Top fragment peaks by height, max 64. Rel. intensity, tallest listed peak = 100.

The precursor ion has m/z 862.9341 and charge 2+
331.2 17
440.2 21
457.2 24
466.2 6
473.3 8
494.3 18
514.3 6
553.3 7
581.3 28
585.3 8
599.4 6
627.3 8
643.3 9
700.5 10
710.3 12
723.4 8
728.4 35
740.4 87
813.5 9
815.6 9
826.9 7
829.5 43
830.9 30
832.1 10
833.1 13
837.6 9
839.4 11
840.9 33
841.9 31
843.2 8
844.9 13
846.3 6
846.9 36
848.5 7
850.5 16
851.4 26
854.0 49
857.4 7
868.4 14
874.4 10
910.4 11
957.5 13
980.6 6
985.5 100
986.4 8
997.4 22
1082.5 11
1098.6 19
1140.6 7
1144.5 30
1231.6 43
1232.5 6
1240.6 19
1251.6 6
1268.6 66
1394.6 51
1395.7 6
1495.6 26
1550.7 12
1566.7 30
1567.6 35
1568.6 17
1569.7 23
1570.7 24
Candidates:
- (tmt)-TYSFEQPWPNAR [firm]
Modified residues: a TMT 6/10/11-plex tag on the N-terminus
Molecular formula: C77[13C]4H114N19[15N]O22
Monoisotopic mass: 1723.8521 Da
Matched intensity: 64%
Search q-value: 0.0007
Stretches of unproven order: P9-A11
Fragment ions:
331.2 17 b(1)
440.2 21 y(4)-NH3
457.2 24 y(4)
466.2 6 a(2)
473.3 8 unassigned
494.3 18 b(2)
514.3 6 unassigned
553.3 7 a(3)
581.3 28 b(3)
585.3 8 unassigned
599.4 6 unassigned
627.3 8 unassigned
643.3 9 y(5)
700.5 10 a(4)
710.3 12 b(4)-H2O
723.4 8 y(6)-NH3
728.4 35 b(4)
740.4 87 y(6)
813.5 9 unassigned
815.6 9 unassigned
826.9 7 unassigned
829.5 43 a(5)
830.9 30 unassigned
832.1 10 unassigned
833.1 13 unassigned
837.6 9 unassigned
839.4 11 b(5)-H2O
840.9 33 unassigned
841.9 31 unassigned
843.2 8 unassigned
844.9 13 unassigned
846.3 6 unassigned
846.9 36 unassigned
848.5 7 unassigned
850.5 16 y(7)-H2O
851.4 26 y(7)-NH3
854.0 49 precursor-H2O²⁺
857.4 7 b(5)
868.4 14 y(7)
874.4 10 unassigned
910.4 11 unassigned
957.5 13 a(6)
980.6 6 unassigned
985.5 100 b(6)
986.4 8 b(6) M+1
997.4 22 y(8)
1082.5 11 b(7)
1098.6 19 unassigned
1140.6 7 unassigned
1144.5 30 y(9)
1231.6 43 y(10)
1232.5 6 y(10) M+1
1240.6 19 a(8)
1251.6 6 b(8)-NH3
1268.6 66 b(8)
1394.6 51 y(11)
1395.7 6 y(11) M+1
1495.6 26 unassigned
1550.7 12 b(11)
1566.7 30 unassigned
1567.6 35 unassigned
1568.6 17 unassigned
1569.7 23 unassigned
1570.7 24 unassigned

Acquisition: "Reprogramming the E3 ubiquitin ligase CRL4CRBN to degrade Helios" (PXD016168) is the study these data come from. Source species: Homo sapiens. The sample: run type: fraction series; strain: Jurkat; material: cells; health: T-cell acute lymphoblastic leukemia cell line; time: 4 hours; tmt channels: vehicle (DMSO) x3, ALV1 1 µM, ALV2 1 µM; fraction: 5. Digestion was done with trypsin. Instrument and fragmentation method: Orbitrap Fusion Lumos, CID. Fragment masses are of low resolution, good to about 0.5 m/z.